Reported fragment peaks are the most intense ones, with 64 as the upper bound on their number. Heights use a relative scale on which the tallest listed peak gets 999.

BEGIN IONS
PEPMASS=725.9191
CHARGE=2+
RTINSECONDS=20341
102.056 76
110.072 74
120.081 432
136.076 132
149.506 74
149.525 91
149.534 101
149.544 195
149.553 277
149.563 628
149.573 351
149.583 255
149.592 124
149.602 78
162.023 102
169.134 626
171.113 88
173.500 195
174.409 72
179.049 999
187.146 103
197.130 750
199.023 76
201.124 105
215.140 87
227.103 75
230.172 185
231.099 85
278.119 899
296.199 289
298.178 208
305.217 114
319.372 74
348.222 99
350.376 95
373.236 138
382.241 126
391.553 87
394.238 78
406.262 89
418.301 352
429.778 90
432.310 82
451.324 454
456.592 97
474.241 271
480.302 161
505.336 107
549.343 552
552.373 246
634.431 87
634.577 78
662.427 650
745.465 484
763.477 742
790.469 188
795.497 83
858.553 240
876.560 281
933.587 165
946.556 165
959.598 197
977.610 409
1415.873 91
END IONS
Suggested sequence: (+304.21)-LMLTLTPVVC(+57.02) (near certain, 99%)
Mods: a TMTpro tag on the N-terminus and carbamidomethylation on C10
Matched intensity: 56%
Bond coverage: 8 of 9
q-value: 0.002
Measured neutral mass: 1449.824 Da
Specificity: one end was not made by the enzyme
Interpreted peaks: 179.049 = y1+; 278.119 = y2+; 474.241 = y4+; 418.301 = b1+; 549.343 = b2+; 662.427 = b3+; 763.477 = b4+; 876.560 = b5+; 977.610 = b6+; 745.465 = b4-H2O+; 858.553 = b5-H2O+; 959.598 = b6-H2O+; 634.431 = a3+; 169.134 = internal PV-CO; 187.146 = internal LT-CO; 197.130 = internal PV; 215.140 = internal LT; 296.199 = internal PVV; 298.178 = internal TPV; 305.217 = cleaved tag

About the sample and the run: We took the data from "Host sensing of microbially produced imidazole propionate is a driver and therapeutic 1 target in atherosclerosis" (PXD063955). organism=Mus musculus. The proteins underwent trypsin digestion. Fragmentation by HCD; spectra measured on Orbitrap Fusion.